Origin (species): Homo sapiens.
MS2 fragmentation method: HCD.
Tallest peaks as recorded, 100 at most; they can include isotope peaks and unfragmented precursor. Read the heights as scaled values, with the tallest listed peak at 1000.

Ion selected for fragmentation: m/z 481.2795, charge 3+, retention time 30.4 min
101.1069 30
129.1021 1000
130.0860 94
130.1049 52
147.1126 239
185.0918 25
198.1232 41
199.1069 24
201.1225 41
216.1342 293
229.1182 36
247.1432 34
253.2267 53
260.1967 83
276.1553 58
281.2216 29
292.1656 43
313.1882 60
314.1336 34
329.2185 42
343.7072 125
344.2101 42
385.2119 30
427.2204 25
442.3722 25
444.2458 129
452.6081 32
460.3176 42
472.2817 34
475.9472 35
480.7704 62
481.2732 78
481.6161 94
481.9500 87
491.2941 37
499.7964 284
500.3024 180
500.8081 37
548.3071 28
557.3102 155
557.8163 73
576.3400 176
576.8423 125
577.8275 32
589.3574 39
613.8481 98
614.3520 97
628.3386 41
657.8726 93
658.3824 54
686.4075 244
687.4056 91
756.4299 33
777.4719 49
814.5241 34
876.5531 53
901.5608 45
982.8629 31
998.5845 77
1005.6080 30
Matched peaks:
- 147.11: y1
- 260.20: y2
- 460.32: y4
- 589.36: y5
- 686.41: y6
- 343.71: y6^2
- 998.58: y9
- 499.80: y9^2
- 557.31: y10^2
- 613.85: y11^2
- 216.13: b2
- 329.22: b3
- 444.25: b4
- 756.43: b7
- 129.10: y1-H2O
- 130.09: y1-NH3
- 548.31: y10-H2O^2
- 198.12: b2-H2O
- 199.11: b2-NH3
- 427.22: b4-NH3
- 185.09: internal PS
- 201.12: internal SI
- 229.12: internal ID
- 313.19: internal PSK
- 314.13: internal PES
- 101.11: immonium K
- 130.10: y1-H2O M+1
- 344.21: y6^2 M+1
- 500.30: y9^2 M+1
- 500.81: y9^2 M+2
- 557.82: y10^2 M+1
- 614.35: y11^2 M+1
- 687.41: y6 M+1
First choice: SKIDPSKPESILK
Conf.: firm, 99%
PTMs: none | Chemical formula: C64H112N16O21 | Mass error: -1.5 ppm | Intensity explained: 72% | Bond coverage: 8 of 12 | From protein: LRP chaperone MESD (MESD, Q14696) | Measured neutral mass: 1440.817 Da | Order not shown by the fragments: S1-K2, P5-K7, S10-I11